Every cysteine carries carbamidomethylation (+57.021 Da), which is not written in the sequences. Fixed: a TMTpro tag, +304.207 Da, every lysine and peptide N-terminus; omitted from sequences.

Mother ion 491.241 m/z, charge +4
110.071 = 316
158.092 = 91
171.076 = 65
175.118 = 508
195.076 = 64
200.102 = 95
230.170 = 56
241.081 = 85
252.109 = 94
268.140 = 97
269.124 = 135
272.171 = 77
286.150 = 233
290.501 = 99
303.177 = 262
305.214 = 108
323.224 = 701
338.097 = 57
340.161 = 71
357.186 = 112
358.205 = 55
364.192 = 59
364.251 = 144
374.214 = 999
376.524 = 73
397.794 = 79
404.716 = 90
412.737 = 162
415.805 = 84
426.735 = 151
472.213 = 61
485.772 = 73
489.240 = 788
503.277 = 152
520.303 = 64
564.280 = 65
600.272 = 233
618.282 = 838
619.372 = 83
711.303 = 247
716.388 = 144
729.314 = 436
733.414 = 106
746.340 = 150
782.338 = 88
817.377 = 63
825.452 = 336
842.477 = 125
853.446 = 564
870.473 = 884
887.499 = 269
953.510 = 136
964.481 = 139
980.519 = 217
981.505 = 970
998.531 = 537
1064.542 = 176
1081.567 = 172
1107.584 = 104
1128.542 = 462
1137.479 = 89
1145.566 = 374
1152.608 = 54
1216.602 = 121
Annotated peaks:
110.071,immonium H
158.092,y1-17
175.118,y1
200.102,AQ internal
252.109,NH internal
286.150,y2-17
303.177,y2
305.214,tag ion
357.186,y3-17
374.214,y3
426.735,b5-18^2
472.213,y4-17
489.240,y4
503.277,b2-17
520.303,b2
564.280,b7-18^2
600.272,y5-18
618.282,y5
619.372,b3
716.388,b4-17
729.314,y6-17
733.414,b4
746.340,y6
817.377,y7
842.477,a5
853.446,b5-17
870.473,b5
980.519,b6-18
981.505,b6-17
998.531,b6
1081.567,b7-64
1128.542,b7-17
1145.566,b7
1152.608,b8-64
1216.602,b8
Ranking: {"QSVNHQM[+15.9949]AQEDAQR": "confident"}
Elemental formula: C72[13C]7H129N25[15N]2O29S; Theoretical neutral mass: 1960.9346 Da; Cleavages seen: 12 of 13; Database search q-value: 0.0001; Source protein: Annexin A7 (Anxa7, Q07076); Position in protein: 310-323

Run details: The sample derives from Mus musculus. Proteolytic enzyme: trypsin. Spectra from Orbitrap Fusion Lumos.